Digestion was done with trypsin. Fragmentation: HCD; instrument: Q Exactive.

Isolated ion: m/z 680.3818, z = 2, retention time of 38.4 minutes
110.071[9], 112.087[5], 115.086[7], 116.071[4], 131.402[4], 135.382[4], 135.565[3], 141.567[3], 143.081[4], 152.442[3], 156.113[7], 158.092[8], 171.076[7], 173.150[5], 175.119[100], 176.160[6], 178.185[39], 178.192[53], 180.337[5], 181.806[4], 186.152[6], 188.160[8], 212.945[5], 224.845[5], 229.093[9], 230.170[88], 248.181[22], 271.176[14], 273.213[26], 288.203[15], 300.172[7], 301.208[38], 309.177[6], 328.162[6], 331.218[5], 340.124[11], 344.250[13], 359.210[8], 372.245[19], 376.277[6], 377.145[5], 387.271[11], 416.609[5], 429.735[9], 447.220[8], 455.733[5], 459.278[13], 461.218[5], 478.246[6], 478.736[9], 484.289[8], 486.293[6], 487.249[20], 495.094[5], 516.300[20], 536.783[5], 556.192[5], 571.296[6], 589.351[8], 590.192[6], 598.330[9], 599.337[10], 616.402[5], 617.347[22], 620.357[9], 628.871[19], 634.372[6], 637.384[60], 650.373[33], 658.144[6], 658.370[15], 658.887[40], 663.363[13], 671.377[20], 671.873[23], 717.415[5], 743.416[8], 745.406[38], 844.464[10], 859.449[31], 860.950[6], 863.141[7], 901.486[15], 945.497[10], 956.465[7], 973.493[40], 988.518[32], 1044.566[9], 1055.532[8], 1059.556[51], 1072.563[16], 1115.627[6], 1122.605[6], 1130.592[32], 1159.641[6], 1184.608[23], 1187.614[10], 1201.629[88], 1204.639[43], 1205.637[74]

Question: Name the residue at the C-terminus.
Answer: R = arginine.

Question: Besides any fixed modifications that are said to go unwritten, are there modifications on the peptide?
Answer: Yes, modified as follows: a TMT 6/10/11-plex tag on the N-terminus.

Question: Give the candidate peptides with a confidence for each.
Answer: [TMT6plex]-AASGTQNNVLR, very strong

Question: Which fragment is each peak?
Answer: 175.12 (y1); 230.17 (intact tag); 1059.56 (y10); 973.49 (b8); 301.21 (b1); 745.41 (b6); 988.52 (y9); 859.45 (b7); 273.21 (a1); 671.87 (precursor-NH3^2); 617.35 (b5); 516.30 (b4); 671.38 (precursor-H2O^2); 372.25 (b2); 1072.56 (b9); 288.20 (y2); 901.49 (y8); 271.18 (y2-NH3); 344.25 (a2); 459.28 (b3); 387.27 (y3); 945.50 (a8); 599.34 (b5-H2O); 844.46 (y7); 1044.57 (a9); 598.33 (y5-NH3); 743.42 (y6); 1055.53 (b9-NH3); 484.29 (y4-NH3); 158.09 (y1-NH3); 589.35 (a5); 956.47 (b8-NH3); 328.16 (NNV internal); 112.09 (Imm-R-NH3); 717.42 (a6)

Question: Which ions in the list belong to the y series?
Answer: y1, y2, y3, y6, y7, y8, y9 and y10.

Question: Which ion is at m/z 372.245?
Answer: The identity of the m/z 372.245 peak is b2: the first 2 residues (AA), charge 1+.

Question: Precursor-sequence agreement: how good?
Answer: Computed m/z 680.3807, giving +1.6 ppm error.